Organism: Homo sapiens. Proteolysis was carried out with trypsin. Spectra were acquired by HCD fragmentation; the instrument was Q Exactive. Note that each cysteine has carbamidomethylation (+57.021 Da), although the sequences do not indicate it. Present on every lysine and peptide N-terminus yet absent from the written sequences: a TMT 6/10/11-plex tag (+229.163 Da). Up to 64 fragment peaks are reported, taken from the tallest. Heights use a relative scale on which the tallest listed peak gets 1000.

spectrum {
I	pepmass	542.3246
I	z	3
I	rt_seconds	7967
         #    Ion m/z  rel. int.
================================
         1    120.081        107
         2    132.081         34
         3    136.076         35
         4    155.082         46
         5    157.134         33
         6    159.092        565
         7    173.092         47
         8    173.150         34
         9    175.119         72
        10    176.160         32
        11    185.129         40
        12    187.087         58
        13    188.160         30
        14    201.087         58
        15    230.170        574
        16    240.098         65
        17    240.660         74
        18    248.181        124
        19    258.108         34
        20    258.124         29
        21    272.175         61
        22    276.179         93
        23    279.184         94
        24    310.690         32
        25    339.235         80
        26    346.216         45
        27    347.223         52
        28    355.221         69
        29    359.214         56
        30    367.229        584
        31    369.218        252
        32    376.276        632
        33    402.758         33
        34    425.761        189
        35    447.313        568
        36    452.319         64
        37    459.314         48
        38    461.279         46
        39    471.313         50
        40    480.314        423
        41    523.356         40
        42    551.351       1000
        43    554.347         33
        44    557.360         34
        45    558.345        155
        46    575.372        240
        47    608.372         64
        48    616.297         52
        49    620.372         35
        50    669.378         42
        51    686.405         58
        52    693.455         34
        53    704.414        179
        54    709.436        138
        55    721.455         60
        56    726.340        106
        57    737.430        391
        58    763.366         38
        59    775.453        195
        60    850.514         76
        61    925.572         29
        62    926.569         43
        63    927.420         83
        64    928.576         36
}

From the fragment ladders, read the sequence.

The precursor ion at m/z 542.3246 carries charge 3+, so its neutral mass is 1623.952 Da.

y ions: C-terminus first, starting mass water plus a proton (19.018):
y1 376.276: +357.258 = K(+229.16)
y2 447.313: +71.037 = A
y3 575.372: +128.059 = Q
y4 704.414: +129.042 = E
y5 775.453: +71.039 = A
Delta (MH+ - last y): 849.51 = a gap, not read here

We read the b series from the N-terminus, starting from a proton (1.007):
b1 367.229: +366.222 = H with the terminal +229.16
b2 480.314: +113.085 = L/I
b3 551.351: +71.037 = A
b4 737.430: +186.079 = W
b5 850.514: +113.084 = L/I

Matched peptide: HIAWLAEQAK. Calculated mass: 1623.950 Da. Note that the steps do not separate L from I.

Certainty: 0.99
Assignments: 551.351: b3, 376.276: y1, 367.229: b1, 230.170: intact tag, 447.313: y2, 159.092: W immonium, 480.314: b2, 737.430: b4, 369.218: b4++, 575.372: y3, 775.453: y5, 425.761: b5++, 704.414: y4, 558.345: y3-NH3, 709.436: a4, 276.179: b3++, 339.235: a1, 850.514: b5, 240.660: b2++, 240.098: internal EQ-H2O, 452.319: a2, 686.405: y4-H2O, 201.087: internal AE, 173.092: internal AE-CO, 461.279: b6++, 185.129: internal IA, 523.356: a3, 258.108: internal EQ, 557.360: y3-H2O, 157.134: internal IA-CO, 258.124: internal AW